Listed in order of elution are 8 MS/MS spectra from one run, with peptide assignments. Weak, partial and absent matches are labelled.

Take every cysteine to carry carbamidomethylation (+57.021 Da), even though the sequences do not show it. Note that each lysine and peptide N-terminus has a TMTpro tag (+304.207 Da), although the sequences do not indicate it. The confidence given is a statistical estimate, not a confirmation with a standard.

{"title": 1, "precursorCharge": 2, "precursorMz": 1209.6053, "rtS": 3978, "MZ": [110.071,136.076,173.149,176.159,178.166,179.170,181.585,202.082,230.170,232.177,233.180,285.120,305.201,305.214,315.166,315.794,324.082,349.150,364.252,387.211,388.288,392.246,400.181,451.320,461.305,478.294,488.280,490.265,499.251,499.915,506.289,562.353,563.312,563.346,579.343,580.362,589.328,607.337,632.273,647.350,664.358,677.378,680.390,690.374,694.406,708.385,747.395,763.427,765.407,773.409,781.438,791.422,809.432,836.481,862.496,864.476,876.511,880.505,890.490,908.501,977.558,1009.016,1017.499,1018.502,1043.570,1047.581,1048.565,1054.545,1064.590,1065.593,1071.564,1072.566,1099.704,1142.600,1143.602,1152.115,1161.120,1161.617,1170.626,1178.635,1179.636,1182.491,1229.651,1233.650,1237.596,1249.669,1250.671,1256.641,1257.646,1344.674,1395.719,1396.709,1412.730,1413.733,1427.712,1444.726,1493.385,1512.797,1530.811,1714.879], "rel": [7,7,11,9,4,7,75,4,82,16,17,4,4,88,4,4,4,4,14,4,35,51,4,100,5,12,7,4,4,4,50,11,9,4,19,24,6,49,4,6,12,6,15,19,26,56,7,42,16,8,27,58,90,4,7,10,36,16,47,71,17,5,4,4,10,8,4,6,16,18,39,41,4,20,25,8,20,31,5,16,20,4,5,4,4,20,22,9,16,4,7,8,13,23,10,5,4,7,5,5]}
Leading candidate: SNTTTVYANSTLS[+79.9663]NEK
Chance of being right: 98%
Calculated mass: 2417.1972 Da
Explained intensity: 68%
Backbone bonds with an ion: 13 of 15
Neutral mass: 2417.196 Da
Order not fixed by the main ion series: S10-T11, L12-S13
Peak identities:
y1 +K	451.320
y2 +E	580.362
y3 +N	694.406
b1 +S	392.246
b2 +N	506.289
b3 +T	607.337
b4 +T	708.385
b5 +T	809.432
b6 +V	908.501
b7 +Y	1071.564
b8 +A	1142.600
b9 +N	1256.641
b11 +ST	1444.726
y2-H2O	562.353
y3-NH3	677.378
y4-H3PO4	763.427
y5-H3PO4	876.511
y6-H3PO4	977.558
y7-H3PO4	1064.590
y8-H3PO4	1178.635
y9-H3PO4	1249.669
y10-H3PO4	1412.730
b2-H2O	488.280
b3-H2O	589.328
b4-H2O	690.374
b5-H2O	791.422
b6-H2O	890.490
b7-NH3	1054.545
a1	364.252
a2	478.294
a3	579.343
a4	680.390
a5	781.438
a6	880.505
a7	1043.570
int NS	202.082
int YAN	349.150
imm Y	136.076
intact tag	305.214
y7-H3PO4 M+1	1065.593
b7 M+1	1072.566
b8 M+1	1143.602
y8-H3PO4 M+1	1179.636
y9-H3PO4 M+1	1250.671

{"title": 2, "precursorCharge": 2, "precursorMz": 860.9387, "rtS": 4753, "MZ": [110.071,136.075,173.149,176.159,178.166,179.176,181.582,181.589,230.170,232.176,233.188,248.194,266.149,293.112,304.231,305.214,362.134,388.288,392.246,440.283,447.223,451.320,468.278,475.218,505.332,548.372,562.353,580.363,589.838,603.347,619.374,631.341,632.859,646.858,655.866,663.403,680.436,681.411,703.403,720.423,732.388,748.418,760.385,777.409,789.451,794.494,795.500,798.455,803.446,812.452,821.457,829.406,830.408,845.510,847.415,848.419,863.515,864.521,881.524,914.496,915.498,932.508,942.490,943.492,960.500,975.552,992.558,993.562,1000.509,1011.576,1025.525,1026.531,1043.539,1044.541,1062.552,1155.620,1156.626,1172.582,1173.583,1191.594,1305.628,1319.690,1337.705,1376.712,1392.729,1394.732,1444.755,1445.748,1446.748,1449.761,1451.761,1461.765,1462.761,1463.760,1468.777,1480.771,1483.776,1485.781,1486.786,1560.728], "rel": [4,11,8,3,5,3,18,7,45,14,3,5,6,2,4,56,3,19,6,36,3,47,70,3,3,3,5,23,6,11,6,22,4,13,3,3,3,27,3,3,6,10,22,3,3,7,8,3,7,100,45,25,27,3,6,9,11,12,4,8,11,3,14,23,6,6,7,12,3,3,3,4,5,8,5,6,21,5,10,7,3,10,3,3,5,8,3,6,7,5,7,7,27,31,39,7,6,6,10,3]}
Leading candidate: YYES[+79.9663]ITEK
Chance of being right: 98%
Calculated mass: 1719.8618 Da
Explained intensity: 36%
Backbone bonds with an ion: 7 of 7
Neutral mass: 1719.863 Da
Order not fixed by the main ion series: none
Peak identities:
y1 +K	451.320
y2 +E	580.363
y3 +T	681.411
y4 +I	794.494
b1 +Y	468.278
b2 +Y	631.341
b3 +E	760.385
y2-H2O	562.353
y3-H2O	663.403
y5-H3PO4	863.515
y6-H3PO4	992.558
y7-H3PO4	1155.620
b4-H3PO4	829.406
b5-H3PO4	942.490
b6-H3PO4	1043.539
b7-H3PO4	1172.582
a1	440.283
a2	603.347
a3	732.388
imm Y	136.075
intact tag	305.214
y5-H3PO4 M+1	864.521

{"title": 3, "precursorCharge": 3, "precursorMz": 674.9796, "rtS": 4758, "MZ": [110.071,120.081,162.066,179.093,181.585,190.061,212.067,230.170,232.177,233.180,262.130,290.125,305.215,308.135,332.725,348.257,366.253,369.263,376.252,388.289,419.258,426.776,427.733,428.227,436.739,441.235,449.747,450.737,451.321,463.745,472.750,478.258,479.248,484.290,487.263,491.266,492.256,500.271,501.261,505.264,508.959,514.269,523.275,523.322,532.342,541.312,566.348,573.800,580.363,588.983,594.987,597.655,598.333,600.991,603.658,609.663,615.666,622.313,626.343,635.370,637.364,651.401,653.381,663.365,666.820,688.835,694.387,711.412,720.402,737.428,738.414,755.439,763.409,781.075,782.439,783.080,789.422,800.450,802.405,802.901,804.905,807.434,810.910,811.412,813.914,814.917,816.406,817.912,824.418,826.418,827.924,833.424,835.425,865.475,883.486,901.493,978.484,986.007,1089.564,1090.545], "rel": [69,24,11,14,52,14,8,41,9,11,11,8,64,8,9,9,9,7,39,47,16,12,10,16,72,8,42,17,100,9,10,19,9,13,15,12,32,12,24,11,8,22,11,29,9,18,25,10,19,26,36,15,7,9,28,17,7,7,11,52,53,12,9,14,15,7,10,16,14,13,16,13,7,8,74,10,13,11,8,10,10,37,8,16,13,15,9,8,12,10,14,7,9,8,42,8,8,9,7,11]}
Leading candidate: AFNTS[+79.9663]HTFS[+79.9663]DK
Chance of being right: 90%
Runners-up: AFNTS[+79.9663]HT[+79.9663]FSDK 5%
The peaks do not settle the modification site.
Calculated mass: 2021.9146 Da
Explained intensity: 35%
Backbone bonds with an ion: 6 of 10
Neutral mass: 2021.917 Da
Order not fixed by the main ion series: S5-S9
Peak identities (best match):
y1 +K	451.321
y2 +D	566.348
b1 +A	376.252
b2 +F	523.322
b3 +N	637.364
b4 +T	738.414
y3-H3PO4	635.370
y4-H3PO4	782.439
y5-H3PO4	883.486
b4-H2O	720.402
b5-H3PO4	807.434
b6-H3PO4(2+)	472.750
b7-H3PO4(2+)	523.275
a1	348.257
imm H	110.071
imm F	120.081
intact tag	305.215

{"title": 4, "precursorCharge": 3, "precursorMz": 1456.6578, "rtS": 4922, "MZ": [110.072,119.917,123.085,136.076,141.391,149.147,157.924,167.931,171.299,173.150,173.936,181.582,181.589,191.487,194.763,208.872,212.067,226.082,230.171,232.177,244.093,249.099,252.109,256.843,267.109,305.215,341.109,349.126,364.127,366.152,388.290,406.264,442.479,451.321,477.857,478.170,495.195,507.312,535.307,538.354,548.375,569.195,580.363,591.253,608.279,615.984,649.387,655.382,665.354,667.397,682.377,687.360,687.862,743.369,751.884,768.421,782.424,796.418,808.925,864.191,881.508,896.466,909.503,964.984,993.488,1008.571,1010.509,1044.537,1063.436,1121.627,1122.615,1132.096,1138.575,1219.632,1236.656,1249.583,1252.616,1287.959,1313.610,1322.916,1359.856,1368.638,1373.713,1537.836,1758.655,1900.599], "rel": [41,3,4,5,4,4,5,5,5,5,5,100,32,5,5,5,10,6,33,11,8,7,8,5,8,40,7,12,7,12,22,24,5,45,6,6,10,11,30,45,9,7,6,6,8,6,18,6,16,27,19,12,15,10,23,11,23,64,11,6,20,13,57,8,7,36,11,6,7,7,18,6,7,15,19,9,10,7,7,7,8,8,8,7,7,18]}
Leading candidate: TEFNLVNNHEINT[+79.9663]DQNDNNQVYDNQNNDESK
Chance of being right: 75%
Runners-up: TEFNLVNNHEINTDQNDNNQVY[+79.9663]DNQNNDESK 20%
The peaks do not settle the modification site.
Neutral mass: 4366.952 Da
Peak identities (best match):
y1 +K	451.321
y2 +S	538.354
y3 +E	667.397
y4 +D	782.424
y5 +N	896.466
y6 +N	1010.509
y7 +Q	1138.575
y8 +N	1252.616
b1 +T	406.264
b2 +E	535.307
b3 +F	682.377
b4 +N	796.418
b5 +L	909.503
b6 +V	1008.571
b7 +N	1122.615
b8 +N	1236.656
b9 +H	1373.713
b9(2+)	687.360
b10(2+) +E	751.884
y3-H2O	649.387
y6-NH3	993.488
b8-NH3	1219.632
b10-NH3(2+)	743.369
a2	507.312
a4	768.421
a5	881.508
int DQ	244.093
int HE-H2O	249.099
int NH	252.109
int HE	267.109
int NNH	366.152
int NNHE	495.195
imm H	110.072
imm Y	136.076
intact tag	305.215
b9(2+) M+1	687.862

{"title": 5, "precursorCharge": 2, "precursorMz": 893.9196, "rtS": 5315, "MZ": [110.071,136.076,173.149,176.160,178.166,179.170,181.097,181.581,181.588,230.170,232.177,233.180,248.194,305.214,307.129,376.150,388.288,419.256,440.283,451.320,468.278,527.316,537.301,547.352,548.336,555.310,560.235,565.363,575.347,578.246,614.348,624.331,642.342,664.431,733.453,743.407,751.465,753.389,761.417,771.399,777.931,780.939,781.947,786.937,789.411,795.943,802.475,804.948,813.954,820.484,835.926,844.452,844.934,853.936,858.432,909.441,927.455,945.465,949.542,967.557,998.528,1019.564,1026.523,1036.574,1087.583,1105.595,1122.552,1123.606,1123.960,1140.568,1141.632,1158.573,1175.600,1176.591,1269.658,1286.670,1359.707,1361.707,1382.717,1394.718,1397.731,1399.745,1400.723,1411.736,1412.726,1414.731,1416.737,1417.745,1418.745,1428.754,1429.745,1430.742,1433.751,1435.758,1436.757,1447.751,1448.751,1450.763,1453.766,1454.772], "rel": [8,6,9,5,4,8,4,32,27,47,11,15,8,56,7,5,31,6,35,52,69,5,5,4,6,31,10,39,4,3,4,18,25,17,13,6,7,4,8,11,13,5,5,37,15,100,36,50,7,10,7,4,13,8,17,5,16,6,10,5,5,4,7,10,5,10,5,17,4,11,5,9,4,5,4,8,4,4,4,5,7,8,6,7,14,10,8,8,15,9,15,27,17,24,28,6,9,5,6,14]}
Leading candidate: YSSFS[+79.9663]S[+79.9663]VNK
Chance of being right: 70%
Runners-up: YSS[+79.9663]FSS[+79.9663]VNK 25%
The peaks do not settle the modification site.
Neutral mass: 1785.825 Da
Peak identities (best match):
y1 +K	451.320
y2 +N	565.363
y3 +V	664.431
b1 +Y	468.278
b2 +S	555.310
b3 +S	642.342
b4 +F	789.411
y2-H2O	547.352
y2-NH3	548.336
y4-H3PO4	733.453
b2-H2O	537.301
b3-H2O	624.331
b4-H2O	771.399
b5-H3PO4	858.432
a1	440.283
a2	527.316
a3	614.348
a4	761.417
prec-H3PO4(2+)	844.934
imm Y	136.076
intact tag	305.214

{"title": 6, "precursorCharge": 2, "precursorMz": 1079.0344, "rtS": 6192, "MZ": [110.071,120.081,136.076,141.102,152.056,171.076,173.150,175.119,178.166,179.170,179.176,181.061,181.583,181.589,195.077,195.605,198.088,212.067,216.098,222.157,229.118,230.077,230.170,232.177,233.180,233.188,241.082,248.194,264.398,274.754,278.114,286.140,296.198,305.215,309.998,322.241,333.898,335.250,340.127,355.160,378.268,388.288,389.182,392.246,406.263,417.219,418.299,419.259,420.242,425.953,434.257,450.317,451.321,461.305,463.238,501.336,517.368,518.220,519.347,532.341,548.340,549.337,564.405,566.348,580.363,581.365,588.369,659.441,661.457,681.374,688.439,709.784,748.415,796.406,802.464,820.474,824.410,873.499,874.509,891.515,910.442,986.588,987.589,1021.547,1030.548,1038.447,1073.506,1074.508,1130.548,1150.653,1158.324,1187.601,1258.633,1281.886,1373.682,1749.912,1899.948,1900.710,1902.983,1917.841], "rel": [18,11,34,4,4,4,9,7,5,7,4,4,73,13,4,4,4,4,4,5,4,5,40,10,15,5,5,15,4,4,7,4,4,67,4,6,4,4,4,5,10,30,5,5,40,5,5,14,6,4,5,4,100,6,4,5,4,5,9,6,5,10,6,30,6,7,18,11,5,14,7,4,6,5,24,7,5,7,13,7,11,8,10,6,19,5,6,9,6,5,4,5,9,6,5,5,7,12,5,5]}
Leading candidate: TIS[+79.9663]VDALYNDDDK
Chance of being right: 99%
Calculated mass: 2156.0535 Da
Explained intensity: 39%
Backbone bonds with an ion: 8 of 12
Neutral mass: 2156.054 Da
Order not fixed by the main ion series: S3-L7
Peak identities:
y1 +K	451.321
y2 +D	566.348
y3 +D	681.374
y4 +D	796.406
y5 +N	910.442
y6 +Y	1073.506
b1 +T	406.263
b2 +I	519.347
y2-H2O	548.340
b2-H2O	501.336
b3-H3PO4	588.369
b5-H3PO4	802.464
b6-H3PO4	873.499
b7-H3PO4	986.588
a1	378.268
int VDA	286.140
imm Y	136.076
intact tag	305.215
b7-H3PO4 M+1	987.589

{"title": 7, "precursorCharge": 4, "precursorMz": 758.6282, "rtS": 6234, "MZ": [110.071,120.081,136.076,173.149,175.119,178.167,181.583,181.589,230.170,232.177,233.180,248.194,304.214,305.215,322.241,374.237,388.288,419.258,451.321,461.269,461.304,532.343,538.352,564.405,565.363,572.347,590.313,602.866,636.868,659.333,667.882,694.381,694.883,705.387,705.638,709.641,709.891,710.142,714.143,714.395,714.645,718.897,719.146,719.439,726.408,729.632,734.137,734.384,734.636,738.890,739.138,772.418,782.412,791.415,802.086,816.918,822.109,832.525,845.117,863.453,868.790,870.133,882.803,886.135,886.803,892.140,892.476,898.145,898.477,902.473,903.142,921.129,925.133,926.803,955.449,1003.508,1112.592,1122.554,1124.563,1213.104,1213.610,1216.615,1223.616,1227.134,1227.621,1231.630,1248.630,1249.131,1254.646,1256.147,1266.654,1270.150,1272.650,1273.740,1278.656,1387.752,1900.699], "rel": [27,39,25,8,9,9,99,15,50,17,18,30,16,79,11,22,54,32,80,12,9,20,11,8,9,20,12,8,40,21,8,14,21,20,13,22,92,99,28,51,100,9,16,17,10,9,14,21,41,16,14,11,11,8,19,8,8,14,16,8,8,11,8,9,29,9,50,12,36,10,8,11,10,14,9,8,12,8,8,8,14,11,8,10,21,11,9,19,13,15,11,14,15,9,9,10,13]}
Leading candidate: S[+79.9663]SES[+79.9663]LKEDDEFFLERK
Chance of being right: 65%
Runners-up: SS[+79.9663]ES[+79.9663]LKEDDEFFLERK 25%
The peaks do not settle the modification site.
Neutral mass: 3030.484 Da
Peak identities (best match):
y1 +K	451.321
y2(2+) +R	304.214
y6(2+)	572.347
y7(2+) +E	636.868
y8 +D	1387.752
y8(2+)	694.381
y12(3+)	726.408
y3-NH3	719.439
y4-NH3	832.525
b2-H3PO4	461.269
b3-H3PO4	590.313
prec-H3PO4(4+)	734.137
imm F	120.081
intact tag	305.215
y8(2+) M+1	694.883
prec-H3PO4(4+) M+1	734.384
prec-H3PO4(4+) M+2	734.636

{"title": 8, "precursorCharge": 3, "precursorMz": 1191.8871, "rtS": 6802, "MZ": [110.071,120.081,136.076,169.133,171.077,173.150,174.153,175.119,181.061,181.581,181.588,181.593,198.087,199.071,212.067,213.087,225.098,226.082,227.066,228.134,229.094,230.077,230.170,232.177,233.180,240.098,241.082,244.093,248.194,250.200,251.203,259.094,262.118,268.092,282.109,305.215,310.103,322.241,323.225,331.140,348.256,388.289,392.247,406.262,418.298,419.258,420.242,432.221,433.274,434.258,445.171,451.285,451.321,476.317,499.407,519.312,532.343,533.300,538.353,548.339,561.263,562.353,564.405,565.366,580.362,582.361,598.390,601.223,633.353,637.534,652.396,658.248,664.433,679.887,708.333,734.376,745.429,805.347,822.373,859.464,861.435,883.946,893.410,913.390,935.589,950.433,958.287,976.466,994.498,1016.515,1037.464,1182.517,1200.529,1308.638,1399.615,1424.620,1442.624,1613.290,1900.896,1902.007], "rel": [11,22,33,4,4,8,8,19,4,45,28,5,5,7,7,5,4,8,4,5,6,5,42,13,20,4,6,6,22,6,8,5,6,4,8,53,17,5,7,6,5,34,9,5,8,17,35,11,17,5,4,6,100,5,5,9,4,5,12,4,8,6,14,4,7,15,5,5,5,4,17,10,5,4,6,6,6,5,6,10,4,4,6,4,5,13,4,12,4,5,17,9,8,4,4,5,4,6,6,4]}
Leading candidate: DVNNNDKS[+79.9663]NVT[+79.9663]EELENMNYMK
Chance of being right: 98%
Calculated mass: 3572.6387 Da
Explained intensity: 28%
Backbone bonds with an ion: 9 of 20
Neutral mass: 3572.639 Da
Order not fixed by the main ion series: K7-M17
Peak identities:
y1 +K	451.321
y2 +M	582.361
y3 +Y	745.429
y4 +N	859.464
b1 +D	420.242
b2 +V	519.312
b3 +N	633.353
b5 +NN	861.435
b6 +D	976.466
a1	392.247
imm Y	136.076
intact tag	305.215

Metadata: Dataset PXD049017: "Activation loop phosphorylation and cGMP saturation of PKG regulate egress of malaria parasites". The biological material was derived from Plasmodium falciparum 3D7. Saponin-lysed schizonts, urea extraction, LysC/trypsin digestion, TMTpro 18-plex labelling, SMOAC (TiO2 and Fe-NTA) phosphopeptide enrichment, high-pH reversed-phase fractionation; nanoLC on 50 cm EASY-Spray column, Orbitrap DDA with HCD MS2 and SPS MS3. Sample conditions: strain: 3D7; material: schizonts; treatment: compound 2 for 2 h then washout for 15 min; extract: phosphopeptides (SMOAC TiO2 and Fe-NTA), high pH reversed-phase fraction; tmt mix: PKG-GFP control, pkg T695A and pkg T695E lines (rapamycin treated), 3 biological x 2 technical replicates; fraction: 4. The digest was prepared with trypsin. Instrument: Orbitrap Eclipse (fragmentation by HCD).